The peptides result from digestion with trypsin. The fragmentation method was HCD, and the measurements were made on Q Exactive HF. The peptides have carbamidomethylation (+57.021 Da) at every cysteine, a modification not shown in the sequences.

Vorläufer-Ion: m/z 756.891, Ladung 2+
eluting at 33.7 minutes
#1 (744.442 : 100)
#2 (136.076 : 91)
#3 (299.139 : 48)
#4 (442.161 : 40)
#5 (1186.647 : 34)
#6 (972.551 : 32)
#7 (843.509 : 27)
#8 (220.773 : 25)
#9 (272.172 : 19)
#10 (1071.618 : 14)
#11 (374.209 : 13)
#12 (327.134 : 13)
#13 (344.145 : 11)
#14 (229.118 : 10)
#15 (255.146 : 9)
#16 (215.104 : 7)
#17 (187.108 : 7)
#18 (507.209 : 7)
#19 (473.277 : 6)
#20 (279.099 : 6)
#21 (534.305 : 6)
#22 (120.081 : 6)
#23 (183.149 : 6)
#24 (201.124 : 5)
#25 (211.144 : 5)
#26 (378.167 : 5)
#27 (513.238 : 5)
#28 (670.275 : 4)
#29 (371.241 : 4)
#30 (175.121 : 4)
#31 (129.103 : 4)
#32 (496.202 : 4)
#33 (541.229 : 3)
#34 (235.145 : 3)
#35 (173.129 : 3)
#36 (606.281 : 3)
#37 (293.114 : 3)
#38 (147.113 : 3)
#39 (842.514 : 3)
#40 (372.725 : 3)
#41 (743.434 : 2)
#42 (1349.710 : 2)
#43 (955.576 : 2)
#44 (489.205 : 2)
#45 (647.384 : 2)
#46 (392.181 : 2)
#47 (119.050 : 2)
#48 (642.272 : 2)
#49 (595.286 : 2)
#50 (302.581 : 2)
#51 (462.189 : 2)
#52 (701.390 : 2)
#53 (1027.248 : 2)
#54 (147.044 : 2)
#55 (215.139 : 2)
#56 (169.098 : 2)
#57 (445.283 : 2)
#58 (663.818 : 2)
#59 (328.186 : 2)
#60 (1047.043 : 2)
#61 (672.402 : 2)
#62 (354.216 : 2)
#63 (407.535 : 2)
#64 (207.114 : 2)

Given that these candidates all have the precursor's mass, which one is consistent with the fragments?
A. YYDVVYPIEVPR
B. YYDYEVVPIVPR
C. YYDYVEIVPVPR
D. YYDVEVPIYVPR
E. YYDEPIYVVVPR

Final answer: D, YYDVEVPIYVPR.

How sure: almost certain
Identified fragments: y6 (744.442), immonium Y (136.076), a2 (299.139), b3 (442.161), y10 (1186.647), y8 (972.551), y7 (843.509), y2 (272.172), y9 (1071.618), internal-PIY (374.209), b2 (327.134), internal-DVE (344.145), internal-VE (229.118), y2-17 (255.146), internal-DV (215.104), internal-DV-28 (187.108), internal-YDVE (507.209), internal-VPIY (473.277), internal-YD (279.099), y4 (534.305), internal-PI-28 (183.149), internal-VE-28 (201.124), internal-PI (211.144), internal-YDV (378.167), a4 (513.238), b5 (670.275), y3 (371.241), y1 (175.121), b4 (541.229), y6(2+) (372.725), y11 (1349.710), y5 (647.384), internal-VEV (328.186), y3-17 (354.216)